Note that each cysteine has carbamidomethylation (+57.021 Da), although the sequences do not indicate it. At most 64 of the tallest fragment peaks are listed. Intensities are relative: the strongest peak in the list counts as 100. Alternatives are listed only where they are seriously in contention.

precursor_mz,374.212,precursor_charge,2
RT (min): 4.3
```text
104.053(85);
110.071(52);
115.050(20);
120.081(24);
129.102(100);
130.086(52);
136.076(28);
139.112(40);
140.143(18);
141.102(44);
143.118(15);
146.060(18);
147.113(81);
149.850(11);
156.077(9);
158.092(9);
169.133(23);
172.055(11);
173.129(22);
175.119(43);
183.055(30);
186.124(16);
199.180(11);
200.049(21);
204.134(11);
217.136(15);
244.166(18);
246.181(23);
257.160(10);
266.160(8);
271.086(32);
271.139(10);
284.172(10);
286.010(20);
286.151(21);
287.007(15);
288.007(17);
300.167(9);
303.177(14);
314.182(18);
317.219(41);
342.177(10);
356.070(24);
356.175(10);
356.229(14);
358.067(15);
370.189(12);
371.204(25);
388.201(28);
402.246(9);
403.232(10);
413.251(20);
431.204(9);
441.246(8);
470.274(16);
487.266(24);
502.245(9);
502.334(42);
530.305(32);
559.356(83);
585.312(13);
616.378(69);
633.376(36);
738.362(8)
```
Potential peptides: {"KVCVGGK": "90%"}
Modified residues: only the fixed ones
Calculated monoisotopic mass: 746.4109 Da
Share of listed intensity explained: 20%
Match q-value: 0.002
Protein: Serine/threonine-protein phosphatase 2A 55 kDa regulatory subunit B beta isoform (Ppp2r2b, Q6ZWR4)
Location: 392-398
Protein's organism: Mus musculus
Measured neutral mass: 746.409 Da
Order taken from the database: K1-C3
Ions assigned:
y1+ 147.113
y2+ 204.134
b3+ 388.201
b4+ 487.266
y1-H2O+ 129.102
y1-NH3+ 130.086
y2-H2O+ 186.124
b3-H2O+ 370.189

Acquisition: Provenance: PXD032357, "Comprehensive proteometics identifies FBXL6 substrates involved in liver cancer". Species of origin: Mus musculus. Protease for the digest: trypsin. MS instrument: Orbitrap Fusion | fragmentation: HCD.